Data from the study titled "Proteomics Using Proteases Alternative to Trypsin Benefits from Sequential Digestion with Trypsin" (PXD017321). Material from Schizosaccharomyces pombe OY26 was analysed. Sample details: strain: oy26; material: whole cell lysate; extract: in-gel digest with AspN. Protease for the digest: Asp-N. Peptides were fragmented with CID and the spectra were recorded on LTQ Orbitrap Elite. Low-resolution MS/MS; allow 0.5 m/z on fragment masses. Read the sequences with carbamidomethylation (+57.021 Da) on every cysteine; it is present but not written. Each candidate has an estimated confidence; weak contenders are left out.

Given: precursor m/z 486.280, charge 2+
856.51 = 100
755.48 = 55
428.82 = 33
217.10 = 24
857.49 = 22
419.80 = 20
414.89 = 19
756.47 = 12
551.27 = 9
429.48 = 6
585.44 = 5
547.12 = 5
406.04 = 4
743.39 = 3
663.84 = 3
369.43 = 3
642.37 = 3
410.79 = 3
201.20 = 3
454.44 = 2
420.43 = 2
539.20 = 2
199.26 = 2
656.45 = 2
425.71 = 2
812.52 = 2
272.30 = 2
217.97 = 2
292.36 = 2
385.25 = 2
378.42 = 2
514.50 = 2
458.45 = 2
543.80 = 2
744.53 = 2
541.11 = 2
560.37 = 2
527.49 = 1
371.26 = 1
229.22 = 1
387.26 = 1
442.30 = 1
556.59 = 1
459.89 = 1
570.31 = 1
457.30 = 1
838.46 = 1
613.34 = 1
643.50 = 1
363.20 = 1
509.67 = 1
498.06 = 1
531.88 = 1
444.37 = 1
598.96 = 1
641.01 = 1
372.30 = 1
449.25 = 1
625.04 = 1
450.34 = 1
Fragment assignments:
856.51,y8
755.48,b7
428.82,y8(2+) or b8(2+)
217.10,y2
857.49,y8 13C
419.80,y8-H2O(2+) or b8-H2O(2+)
756.47,b7 13C
585.44,b5
743.39,y7
642.37,b6
201.20,a2
199.26,y2-H2O
744.53,y7 13C
643.50,b6 13C
Match: DLRSLGITP
ID confidence: weak, 60%
Other possibilities: LDRSLGITP (weak, 40%)
Neutral mass: 970.545 Da